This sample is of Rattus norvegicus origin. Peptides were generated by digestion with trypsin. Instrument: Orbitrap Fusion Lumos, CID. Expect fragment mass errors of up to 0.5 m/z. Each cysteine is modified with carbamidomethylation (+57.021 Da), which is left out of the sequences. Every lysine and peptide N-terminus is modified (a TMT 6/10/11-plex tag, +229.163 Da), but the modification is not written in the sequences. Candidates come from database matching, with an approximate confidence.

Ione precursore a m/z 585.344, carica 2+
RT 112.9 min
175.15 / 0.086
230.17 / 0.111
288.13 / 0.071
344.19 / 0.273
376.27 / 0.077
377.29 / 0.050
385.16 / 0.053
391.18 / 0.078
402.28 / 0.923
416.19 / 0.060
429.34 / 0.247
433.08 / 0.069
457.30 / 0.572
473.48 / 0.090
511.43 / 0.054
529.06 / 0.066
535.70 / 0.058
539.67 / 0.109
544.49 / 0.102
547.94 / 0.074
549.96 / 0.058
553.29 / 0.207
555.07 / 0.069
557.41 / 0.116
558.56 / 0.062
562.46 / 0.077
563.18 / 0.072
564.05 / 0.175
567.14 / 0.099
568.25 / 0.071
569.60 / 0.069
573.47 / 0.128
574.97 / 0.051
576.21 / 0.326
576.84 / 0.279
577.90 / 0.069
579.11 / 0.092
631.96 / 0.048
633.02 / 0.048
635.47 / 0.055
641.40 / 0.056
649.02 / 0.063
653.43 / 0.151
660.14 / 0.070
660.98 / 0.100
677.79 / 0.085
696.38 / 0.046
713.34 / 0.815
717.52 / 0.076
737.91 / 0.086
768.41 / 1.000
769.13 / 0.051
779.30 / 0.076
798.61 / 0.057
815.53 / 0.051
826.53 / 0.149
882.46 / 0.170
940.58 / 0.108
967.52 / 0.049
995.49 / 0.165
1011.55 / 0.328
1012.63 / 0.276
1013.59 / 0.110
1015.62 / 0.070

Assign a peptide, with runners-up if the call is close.
NIPVDNLR - 99%

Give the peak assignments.
y1 175.15, y2 288.13, b1 344.19, y3-NH3 385.16, y3 402.28, a2 429.34, b2 457.30, parent-H2O++ 576.21, b4-H2O 635.47, b4 653.43, y6-NH3 696.38, y6 713.34, b5 768.41, y7 826.53, b6 882.46, a7 967.52, b7 995.49